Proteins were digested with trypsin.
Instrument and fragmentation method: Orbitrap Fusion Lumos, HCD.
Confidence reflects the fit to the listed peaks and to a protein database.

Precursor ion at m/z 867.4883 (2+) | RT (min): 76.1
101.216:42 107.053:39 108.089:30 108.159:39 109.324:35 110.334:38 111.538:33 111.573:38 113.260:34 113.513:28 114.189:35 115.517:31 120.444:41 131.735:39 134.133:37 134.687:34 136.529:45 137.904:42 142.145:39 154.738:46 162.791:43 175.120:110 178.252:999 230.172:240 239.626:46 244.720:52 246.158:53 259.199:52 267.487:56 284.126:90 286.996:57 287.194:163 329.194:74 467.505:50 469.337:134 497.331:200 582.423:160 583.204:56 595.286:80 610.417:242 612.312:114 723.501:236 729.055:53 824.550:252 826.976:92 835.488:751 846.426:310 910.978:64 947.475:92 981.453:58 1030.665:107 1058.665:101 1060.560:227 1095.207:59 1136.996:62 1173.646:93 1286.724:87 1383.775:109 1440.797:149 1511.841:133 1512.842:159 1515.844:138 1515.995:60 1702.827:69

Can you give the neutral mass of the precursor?
1732.962 Da, from (m/z − 1.00728) × 2.

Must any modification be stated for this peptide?
Yes. To report: a TMT 6/10/11-plex tag on the N-terminus and oxidation on M12.

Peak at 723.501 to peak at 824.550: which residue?
Observed 101.049, residue mass 101.048, matched to threonine (T).

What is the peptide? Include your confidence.
(tmt)-GPLILTPHPGEM(ox)AR (confidence 99%)

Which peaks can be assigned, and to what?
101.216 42 ?
107.053 39 ?
108.089 30 ?
108.159 39 ?
109.324 35 ?
110.334 38 ?
111.538 33 ?
111.573 38 ?
113.260 34 ?
113.513 28 ?
114.189 35 ?
115.517 31 ?
120.444 41 ?
131.735 39 ?
134.133 37 ?
134.687 34 ?
136.529 45 ?
137.904 42 ?
142.145 39 ?
154.738 46 ?
162.791 43 ?
175.120 110 y1
178.252 999 ?
230.172 240 whole tag
239.626 46 ?
244.720 52 ?
246.158 53 y2
259.199 52 a1
267.487 56 ?
284.126 90 internal PGE
286.996 57 ?
287.194 163 b1
329.194 74 y3-CH4SO
467.505 50 ?
469.337 134 a3
497.331 200 b3
582.423 160 a4
583.204 56 ?
595.286 80 ?
610.417 242 b4
612.312 114 y6-CH4SO
723.501 236 b5
729.055 53 ?
824.550 252 b6
826.976 92 ?
835.488 751 prec-CH4SO++
846.426 310 y8-CH4SO
910.978 64 ?
947.475 92 y9-CH4SO
981.453 58 ?
1030.665 107 a8
1058.665 101 b8
1060.560 227 y10-CH4SO
1095.207 59 ?
1136.996 62 ?
1173.646 93 y11-CH4SO
1286.724 87 y12-CH4SO
1383.775 109 y13-CH4SO
1440.797 149 ?
1511.841 133 ?
1512.842 159 ?
1515.844 138 ?
1515.995 60 ?
1702.827 69 ?

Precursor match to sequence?
The calculated m/z comes out at 867.4821, for an error of +7.1 ppm.

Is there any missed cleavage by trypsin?
It has none.

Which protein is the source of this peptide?
Bifunctional NAD(P)H-hydrate repair enzyme (nnrD, B8G279), residues 384 to 397.

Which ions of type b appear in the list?
b1, b3, b4, b5, b6 and b8.